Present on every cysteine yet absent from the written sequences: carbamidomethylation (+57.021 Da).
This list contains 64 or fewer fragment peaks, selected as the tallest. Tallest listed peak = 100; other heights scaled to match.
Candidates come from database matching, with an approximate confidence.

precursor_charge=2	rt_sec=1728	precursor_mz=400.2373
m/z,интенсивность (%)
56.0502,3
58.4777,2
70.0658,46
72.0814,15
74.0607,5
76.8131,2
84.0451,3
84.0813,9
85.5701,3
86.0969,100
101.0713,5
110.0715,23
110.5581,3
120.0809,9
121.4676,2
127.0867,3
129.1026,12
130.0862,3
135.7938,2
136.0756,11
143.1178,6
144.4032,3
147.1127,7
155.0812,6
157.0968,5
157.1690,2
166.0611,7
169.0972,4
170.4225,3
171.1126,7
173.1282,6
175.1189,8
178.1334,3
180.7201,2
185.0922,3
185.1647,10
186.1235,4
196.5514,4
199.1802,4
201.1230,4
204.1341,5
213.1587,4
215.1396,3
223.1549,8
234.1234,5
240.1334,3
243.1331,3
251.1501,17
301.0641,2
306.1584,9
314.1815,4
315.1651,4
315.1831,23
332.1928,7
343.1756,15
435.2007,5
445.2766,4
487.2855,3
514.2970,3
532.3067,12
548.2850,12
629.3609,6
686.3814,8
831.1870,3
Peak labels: y1 = 147.1127; y2 = 204.1341; y3 = 332.1928; y4 = 445.2766; y5 = 532.3067; y6 = 629.3609; y6++ = 315.1831; y7 = 686.3814; b2 = 171.1126; y1-H2O = 129.1026; y1-NH3 = 130.0862; y2-H2O = 186.1235; y3-H2O = 314.1815; y3-NH3 = 315.1651; y5-H2O = 514.2970; a2 = 143.1178; internal GP-CO = 127.0867; internal GP = 155.0812; internal PS-CO = 157.0968; internal SL-CO = 173.1282; internal PS = 185.0922; internal SL = 201.1230; imm P = 70.0658; imm Q-NH3 = 84.0451; imm K-NH3 = 84.0813; imm L/I = 86.0969; imm Q = 101.0713
Interpretation: LGPSLQGK
P(correct): 99%
Calculated monoisotopic mass: 798.4600 Da; Precursor error: +0.1 ppm; Bonds covered: 7 of 7; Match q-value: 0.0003; Protein: Glycogen debranching enzyme (AGL, A0A671UFB2); Location: 43-50

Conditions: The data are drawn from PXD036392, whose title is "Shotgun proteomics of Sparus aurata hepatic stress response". Sampled organism(s): Sparus aurata. Protein digestion was performed with trypsin. The peptides were measured on Q Exactive.